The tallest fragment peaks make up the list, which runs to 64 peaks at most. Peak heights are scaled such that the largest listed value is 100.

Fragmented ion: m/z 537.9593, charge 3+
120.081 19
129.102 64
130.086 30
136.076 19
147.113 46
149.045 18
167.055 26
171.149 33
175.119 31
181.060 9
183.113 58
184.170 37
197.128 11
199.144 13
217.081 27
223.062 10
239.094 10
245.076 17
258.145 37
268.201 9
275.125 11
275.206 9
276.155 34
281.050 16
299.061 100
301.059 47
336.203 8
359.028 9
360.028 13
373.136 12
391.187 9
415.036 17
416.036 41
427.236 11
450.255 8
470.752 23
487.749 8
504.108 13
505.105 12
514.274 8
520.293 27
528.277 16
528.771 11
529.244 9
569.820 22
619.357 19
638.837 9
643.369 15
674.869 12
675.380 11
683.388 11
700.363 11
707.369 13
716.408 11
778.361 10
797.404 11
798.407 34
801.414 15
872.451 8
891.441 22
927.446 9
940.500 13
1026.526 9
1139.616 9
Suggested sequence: VVHHLGPATDFYKK
Estimated probability: 99%
Modifications: none; Molecular formula: C76H114N20O19; Explained intensity: 27%; Protein: SEC24 homolog B, COPII coat complex component (Sec24b, Q80ZX0); Species: Mus musculus; Neutral mass: 1610.856 Da; Order not shown by the fragments: F11-Y12
Annotation: 129.102 y1-H2O; 147.113 y1; 171.149 a2; 130.086 y1-NH3; 120.081 imm. F; 136.076 imm. Y; 643.369 b6; 801.414 y6; 707.369 y12 2+; 199.144 b2; 700.363 y5; 638.837 y11 2+; 1139.616 y10; 275.206 y2; 1026.526 y9; 872.451 y7; 514.274 b10 2+; 336.203 b3

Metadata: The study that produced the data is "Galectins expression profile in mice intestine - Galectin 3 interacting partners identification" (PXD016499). Species: Mus musculus. The sample: strain: C57BL/6; material: jejunum enterocytes. Cleaved with trypsin. The fragments were produced by HCD.